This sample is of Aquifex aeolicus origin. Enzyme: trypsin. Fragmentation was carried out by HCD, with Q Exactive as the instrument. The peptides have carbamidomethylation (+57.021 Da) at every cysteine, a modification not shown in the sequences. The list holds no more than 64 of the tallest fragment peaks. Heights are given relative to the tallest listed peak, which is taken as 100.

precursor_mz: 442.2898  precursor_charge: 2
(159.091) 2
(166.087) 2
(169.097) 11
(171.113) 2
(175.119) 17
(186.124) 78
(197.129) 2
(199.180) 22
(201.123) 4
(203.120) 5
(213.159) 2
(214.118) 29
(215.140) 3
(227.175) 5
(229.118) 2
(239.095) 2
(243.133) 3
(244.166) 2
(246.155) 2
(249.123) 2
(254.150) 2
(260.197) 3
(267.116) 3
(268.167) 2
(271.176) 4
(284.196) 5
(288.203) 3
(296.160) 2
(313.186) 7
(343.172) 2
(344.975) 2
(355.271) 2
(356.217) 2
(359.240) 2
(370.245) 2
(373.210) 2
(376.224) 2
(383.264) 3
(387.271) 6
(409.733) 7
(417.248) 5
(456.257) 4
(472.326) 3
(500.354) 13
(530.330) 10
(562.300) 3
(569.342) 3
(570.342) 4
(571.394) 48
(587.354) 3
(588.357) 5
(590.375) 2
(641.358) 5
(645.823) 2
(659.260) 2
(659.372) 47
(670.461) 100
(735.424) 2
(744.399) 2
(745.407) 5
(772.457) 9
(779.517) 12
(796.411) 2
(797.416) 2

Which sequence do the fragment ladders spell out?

The neutral mass is 882.565 Da for the 2+ precursor at m/z 442.2898.

Here is the y series, read from the C-terminus and starting from water plus a proton (19.018):
y1 175.119: +156.101 = R
y2 288.203: +113.084 = L/I
y3 387.271: +99.068 = V
y4 500.354: +113.083 = L/I
y5 571.394: +71.040 = A
y6 670.461: +99.067 = V
Remainder from the last y ion to MH+: 213.11 = a gap that fits G + R, or N + V (order open)

b series read N-terminus first; origin at a proton (1.007):
b2 214.118: +213.111 = a gap that fits G + R, or N + V (order open)
b3 313.186: +99.068 = V

From these steps alone: <gap 213.111>VALVLR. I and L are not distinguished.

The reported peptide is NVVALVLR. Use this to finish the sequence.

NV weighs 213.111, for the gap of 213.111.
The peptide's calculated mass is 882.565 Da.

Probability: 99%
Fragment annotation: int VA = 171.11; y1 = 175.12; a2 = 186.12; int LV = 213.16; b2 = 214.12; y2-NH3 = 271.18; int VAL = 284.20; y2 = 288.20; b3-NH3 = 296.16; b3 = 313.19; y3-NH3 = 370.25; int VVAL = 383.26; y3 = 387.27; y4 = 500.35; y5 = 571.39; y6 = 670.46